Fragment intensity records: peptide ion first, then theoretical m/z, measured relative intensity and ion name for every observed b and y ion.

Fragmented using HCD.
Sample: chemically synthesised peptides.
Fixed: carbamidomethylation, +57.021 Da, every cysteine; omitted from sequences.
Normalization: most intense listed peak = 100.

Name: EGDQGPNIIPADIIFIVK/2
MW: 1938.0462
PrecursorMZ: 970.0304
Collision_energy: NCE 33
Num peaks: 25
147.113 5 y1
187.071 2 b2
246.181 10 y2
302.098 3 b3
359.265 7 y3
430.157 4 b4
487.178 4 b5
506.334 21 y4
508.313 2 y9^2+
619.418 8 y5
698.274 4 b7
726.945 1 y13^2+
732.502 7 y6
811.358 10 b8
847.529 4 y7
918.566 2 y8
924.442 7 b9
1015.619 100 y9
1128.703 37 y10
1207.559 1 b12
1241.787 7 y11
1320.643 2 b13
1355.830 2 y12
1452.882 10 y13
1509.904 6 y14

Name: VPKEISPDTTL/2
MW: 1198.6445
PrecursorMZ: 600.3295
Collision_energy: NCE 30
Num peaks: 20
132.102 34 y1
197.128 15 b2
233.150 100 y2
325.223 8 b3
334.197 9 y3
433.735 12 b8^2+
449.224 2 y4
454.266 19 b4
484.258 34 b9^2+
534.782 29 b10^2+
546.277 30 y5
550.795 33 y10^2+
567.350 37 b5
633.309 27 y6
654.382 45 b6
866.462 30 b8
967.509 63 b9
1003.531 12 y9
1068.557 24 b10
1100.583 17 y10

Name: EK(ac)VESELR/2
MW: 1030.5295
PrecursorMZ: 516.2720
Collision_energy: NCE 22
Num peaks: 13
175.119 8 y1
288.203 15 y2
300.155 23 b2
366.698 4 y6^2+
399.224 8 b3
417.246 11 y3
451.751 6 y7^2+
504.278 51 y4
528.266 2 b4
615.298 7 b5
633.320 97 y5
732.389 100 y6
744.341 1 b6

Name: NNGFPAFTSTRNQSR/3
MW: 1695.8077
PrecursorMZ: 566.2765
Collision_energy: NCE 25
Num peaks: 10
229.093 12 b2
286.115 9 b3
433.183 4 b4
475.244 2 y8^2+
548.778 3 y9^2+
584.297 5 y10^2+
632.823 100 y11^2+
706.357 8 y12^2+
734.868 32 y13^2+
791.890 3 y14^2+

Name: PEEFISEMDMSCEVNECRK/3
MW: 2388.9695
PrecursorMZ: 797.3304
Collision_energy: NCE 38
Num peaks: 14
147.113 37 y1
227.103 100 b2
356.145 87 b3
463.245 30 y3
503.214 41 b4
592.287 12 y4
706.330 56 y5
805.398 52 y6
934.441 30 y7
1078.440 8 b9
1094.472 41 y8
1181.504 47 y9
1312.544 22 y10
1427.571 20 y11

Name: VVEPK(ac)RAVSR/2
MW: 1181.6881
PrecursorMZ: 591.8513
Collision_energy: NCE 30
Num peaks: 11
175.119 22 y1
199.144 23 b2
262.151 6 y2
328.187 8 b3
428.262 100 y7^2+
432.257 6 y4
492.783 13 y8^2+
542.317 3 y9^2+
855.516 4 y7
921.552 3 b8
1008.584 13 b9

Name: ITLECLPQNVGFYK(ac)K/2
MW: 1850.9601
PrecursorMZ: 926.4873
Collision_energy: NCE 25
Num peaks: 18
147.113 8 y1
215.139 5 b2
317.218 10 y2
457.266 7 b4
480.282 12 y3
561.801 3 y9^2+
617.296 16 b5
684.372 25 y5
730.380 12 b6
783.440 6 y6
819.421 6 y13^2+
897.483 7 y7
1025.542 2 y8
1122.594 100 y9
1168.603 6 b10
1235.678 14 y10
1395.709 11 y11
1524.752 7 y12

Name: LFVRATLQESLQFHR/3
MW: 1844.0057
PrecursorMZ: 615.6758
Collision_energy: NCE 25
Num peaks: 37
175.119 30 y1
261.160 22 b2
294.156 8 y4^2+
312.178 22 y2
344.711 5 b6^2+
350.698 9 y5^2+
360.228 2 b3
394.214 35 y6^2+
401.253 5 b7^2+
458.735 14 y7^2+
459.246 57 y3
465.282 32 b8^2+
516.329 4 b4
522.765 13 y8^2+
529.803 36 b9^2+
573.319 17 b10^2+
579.307 6 y9^2+
587.305 100 y4
629.861 3 b11^2+
665.349 3 y11^2+
688.414 28 b6
693.891 8 b12^2+
700.389 47 y5
743.400 5 y12^2+
787.421 70 y6
792.934 53 y13^2+
801.498 55 b7
835.954 11 b14^2+
866.468 23 y14^2+
916.464 54 y7
929.557 32 b8
1044.522 10 y8
1058.599 20 b9
1145.631 19 b10
1258.715 9 b11
1386.774 4 b12
1533.842 2 b13

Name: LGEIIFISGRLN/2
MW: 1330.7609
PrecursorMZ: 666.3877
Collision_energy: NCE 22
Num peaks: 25
133.061 10 y1
171.113 7 b2
246.145 15 y2
300.155 56 b3
402.246 7 y3
413.239 87 b4
459.267 53 y4
460.272 8 y8^2+
516.814 3 y9^2+
526.324 63 b5
543.819 25 b10^2+
546.299 89 y5
581.335 4 y10^2+
600.361 12 b11^2+
659.383 60 y6
673.392 39 b6
786.476 21 b7
806.452 100 y7
873.508 10 b8
919.536 44 y8
930.529 1 b9
1032.620 7 y9
1086.631 9 b10
1199.715 5 b11
1218.684 2 y11

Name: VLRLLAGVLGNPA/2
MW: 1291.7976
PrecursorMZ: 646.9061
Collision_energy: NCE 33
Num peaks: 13
187.108 100 y2
301.151 4 y3
358.172 1 y4
369.261 2 b3
411.782 2 b8^2+
471.256 2 y5
595.429 4 b5
666.466 4 b6
723.488 6 b7
822.556 23 b8
935.640 11 b9
992.661 14 b10
1106.704 52 b11

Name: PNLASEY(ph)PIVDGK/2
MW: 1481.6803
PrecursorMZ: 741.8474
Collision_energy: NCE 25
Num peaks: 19
147.113 5 y1
204.134 31 y2
212.103 60 b2
319.161 38 y3
325.187 55 b3
396.224 47 b4
418.230 15 y4
612.299 5 b6
628.366 28 y6
636.300 4 y11^2+
855.328 22 b7
871.396 25 y7
1000.439 15 y8
1065.465 7 b9
1087.471 100 y9
1158.508 60 y10
1164.534 6 b10
1271.592 24 y11
1279.561 13 b11